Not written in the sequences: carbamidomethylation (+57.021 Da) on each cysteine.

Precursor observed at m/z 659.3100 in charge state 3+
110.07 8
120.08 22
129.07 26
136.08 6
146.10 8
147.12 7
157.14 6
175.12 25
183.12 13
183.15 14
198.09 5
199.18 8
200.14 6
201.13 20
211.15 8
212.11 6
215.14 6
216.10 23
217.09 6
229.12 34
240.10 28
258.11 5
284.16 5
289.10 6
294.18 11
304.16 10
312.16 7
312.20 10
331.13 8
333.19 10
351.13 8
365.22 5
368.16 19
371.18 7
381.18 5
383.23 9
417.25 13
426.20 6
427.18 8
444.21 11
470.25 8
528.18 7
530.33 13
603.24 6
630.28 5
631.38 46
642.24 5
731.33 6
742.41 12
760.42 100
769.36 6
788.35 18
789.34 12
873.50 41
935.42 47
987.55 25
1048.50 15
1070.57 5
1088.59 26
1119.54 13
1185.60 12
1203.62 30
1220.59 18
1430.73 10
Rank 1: EQQCPLTAIFGTCHWK - secure
Modifications: only the fixed ones
Chemical formula: C87H130N24O25S2
Theoretical neutral mass: 1974.9080 Da
Error: +0.1 ppm
Explained intensity: 20%
Bond coverage: 11 of 15
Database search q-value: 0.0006
Stretches of unproven order: E1-Q2, Q3-C4, P5-L6, W15-K16
Fragment assignments: b2 258.11; y2 333.19; b3-H2O 368.16; PLTA internal 383.23; y3 470.25; b4-H2O 528.18; y4 630.28; y5 731.33; y6 788.35; y7 935.42; y8 1048.50; y9 1119.54; y10 1220.59; y12 1430.73

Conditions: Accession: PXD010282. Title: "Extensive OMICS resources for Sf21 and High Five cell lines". The study covers Spodoptera frugiperda and Trichoplusia ni. Recorded for this sample: strain: Sf21; material: cells; extract: tryptic peptides, high pH reversed-phase prefractionated; method: MaxQuant Andromeda peak list, HCD FTMS. The protein sample was treated with trypsin for digestion. These are deconvoluted peaks, so an ion of higher charge, the precursor included, can appear at its 1+ m/z.